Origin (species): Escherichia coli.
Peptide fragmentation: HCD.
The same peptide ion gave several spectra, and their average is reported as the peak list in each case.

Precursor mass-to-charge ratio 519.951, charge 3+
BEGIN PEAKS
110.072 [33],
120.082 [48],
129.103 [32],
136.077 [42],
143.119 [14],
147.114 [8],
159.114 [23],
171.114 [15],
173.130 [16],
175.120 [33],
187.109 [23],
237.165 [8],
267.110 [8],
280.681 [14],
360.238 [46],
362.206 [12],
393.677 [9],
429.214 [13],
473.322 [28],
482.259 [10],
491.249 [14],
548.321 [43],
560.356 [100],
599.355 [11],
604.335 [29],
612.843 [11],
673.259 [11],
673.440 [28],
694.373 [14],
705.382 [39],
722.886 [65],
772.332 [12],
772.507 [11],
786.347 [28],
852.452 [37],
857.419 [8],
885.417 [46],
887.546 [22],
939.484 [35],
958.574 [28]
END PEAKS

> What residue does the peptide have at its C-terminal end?
Arginine, symbol R.

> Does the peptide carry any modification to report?
Nope.

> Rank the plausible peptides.
1) LGYEHADVLSLGKR (99%)

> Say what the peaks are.
110.072 [imm. H], 136.077 [imm. Y], 143.119 [a_2], 171.114 [b_2], 175.120 [y_1], 237.165 [y_4(2+)], 267.110 [internal EH], 280.681 [y_5(2+)], 360.238 [y_3], 393.677 [b_7(2+)], 473.322 [y_4], 482.259 [y_13(3+)], 548.321 [y_10(2+)], 560.356 [y_5], 604.335 [y_11-NH3(2+)], 612.843 [y_11(2+)], 673.440 [y_6], 694.373 [y_12(2+)], 722.886 [y_13(2+)], 772.507 [y_7], 786.347 [b_7], 857.419 [a_8], 885.417 [b_8], 887.546 [y_8], 958.574 [y_9]